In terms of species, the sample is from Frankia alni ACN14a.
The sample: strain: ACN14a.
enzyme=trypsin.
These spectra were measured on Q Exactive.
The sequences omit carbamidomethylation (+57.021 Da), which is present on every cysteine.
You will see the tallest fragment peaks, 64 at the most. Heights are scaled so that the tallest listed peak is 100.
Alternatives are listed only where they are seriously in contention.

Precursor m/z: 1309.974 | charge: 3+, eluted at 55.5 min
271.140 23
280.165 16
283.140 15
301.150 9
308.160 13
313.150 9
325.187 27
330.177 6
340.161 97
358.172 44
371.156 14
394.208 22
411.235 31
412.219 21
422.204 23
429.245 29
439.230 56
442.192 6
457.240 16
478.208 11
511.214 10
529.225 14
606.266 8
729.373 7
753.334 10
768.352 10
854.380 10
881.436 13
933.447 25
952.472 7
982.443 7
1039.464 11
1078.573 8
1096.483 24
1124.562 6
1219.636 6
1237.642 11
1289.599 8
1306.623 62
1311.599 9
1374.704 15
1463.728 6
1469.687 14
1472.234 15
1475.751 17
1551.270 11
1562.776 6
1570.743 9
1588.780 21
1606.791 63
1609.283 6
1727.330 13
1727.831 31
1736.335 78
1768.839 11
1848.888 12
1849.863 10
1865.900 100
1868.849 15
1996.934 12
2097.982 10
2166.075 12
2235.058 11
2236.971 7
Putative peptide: GVNSVPGTDASPAAIATALHTMPPTTYPLGGGATFQCNGK, secure, 99%
Elemental formula: C170H267N47O56S2 | Monoisotopic mass: 3926.8931 Da | Matched intensity: 68% | Bond coverage: 20 of 39 | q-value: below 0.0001 | Protein: Branched-chain amino acid ABC transporter, amino acid-binding protein (FRAAL3527, Q0RJZ0) | Location: 366-405 | Taxon: Frankia alni | Measured neutral mass: 3926.900 Da
Fragment matches: b3 271.14; y3-NH3 301.15; int(PLGG) 325.19; a4 330.18; b4-H2O 340.16; b4 358.17; int(PGTD) 371.16; a5 429.25; b5-H2O 439.23; int(PGTDA) 442.19; b5 457.24; y4 478.21; int(PGTDAS) 529.23; y5 606.27; y6 753.33; y7 854.38; y18^2 933.45; y9 982.44; y10 1039.46; y11 1096.48; y13-NH3 1289.60; y13 1306.62; y29-NH3^2 1463.73; y14 1469.69; y29^2 1472.23; y31^2 1551.27; b18-H2O 1562.78; y15 1570.74; y35-H2O^2 1727.33; y35-NH3^2 1727.83; y35^2 1736.34; y17 1768.84; y18-NH3 1848.89; y18 1865.90; y19 1996.93; y20 2097.98; y21 2235.06